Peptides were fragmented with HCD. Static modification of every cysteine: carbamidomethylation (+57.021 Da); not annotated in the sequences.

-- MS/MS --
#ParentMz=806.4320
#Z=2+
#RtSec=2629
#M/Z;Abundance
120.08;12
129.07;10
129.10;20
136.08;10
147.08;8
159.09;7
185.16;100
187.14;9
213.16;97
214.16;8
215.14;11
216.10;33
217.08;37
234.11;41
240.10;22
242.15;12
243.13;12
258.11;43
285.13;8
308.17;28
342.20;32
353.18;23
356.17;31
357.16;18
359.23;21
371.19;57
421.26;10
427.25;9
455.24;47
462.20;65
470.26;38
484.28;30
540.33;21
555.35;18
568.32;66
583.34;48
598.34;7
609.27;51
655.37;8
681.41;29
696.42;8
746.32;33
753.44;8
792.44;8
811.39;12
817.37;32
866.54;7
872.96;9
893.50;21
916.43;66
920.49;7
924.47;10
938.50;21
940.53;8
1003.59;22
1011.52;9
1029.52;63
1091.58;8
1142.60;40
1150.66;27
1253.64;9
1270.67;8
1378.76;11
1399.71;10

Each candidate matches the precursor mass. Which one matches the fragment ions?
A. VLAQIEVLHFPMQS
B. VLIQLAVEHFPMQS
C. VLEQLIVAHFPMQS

Chosen: C (VLEQLIVAHFPMQS). Matched b and y ions: 11 for A, 10 for B and 19 for C.

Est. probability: 99%
Interpreted peaks: 120.08 is immonium F, 185.16 is a2, 213.16 is b2, 214.16 is internal QL-CO, 215.14 is internal LE-CO, 216.10 is y2-H2O, 217.08 is y2-NH3, 234.11 is y2, 240.10 is internal EQ-H2O, 242.15 is internal QL, 243.13 is internal LE, 258.11 is internal EQ, 285.13 is internal HF, 308.17 is internal VAH, 342.20 is b3, 353.18 is internal LEQ-H2O, 356.17 is internal AHF, 357.16 is internal PMQ, 371.19 is internal LEQ, 421.26 is internal IVAH, 455.24 is internal VAHF, 462.20 is y4, 470.26 is b4, 484.28 is internal LEQL, 555.35 is a5, 583.34 is b5, 609.27 is y5, 696.42 is b6, 746.32 is y6, 817.37 is y7, 866.54 is b8, 916.43 is y8, 1003.59 is b9, 1011.52 is y9-H2O, 1029.52 is y9, 1142.60 is y10, 1150.66 is b10, 1253.64 is y11-NH3, 1270.67 is y11, 1378.76 is b12, 1399.71 is y12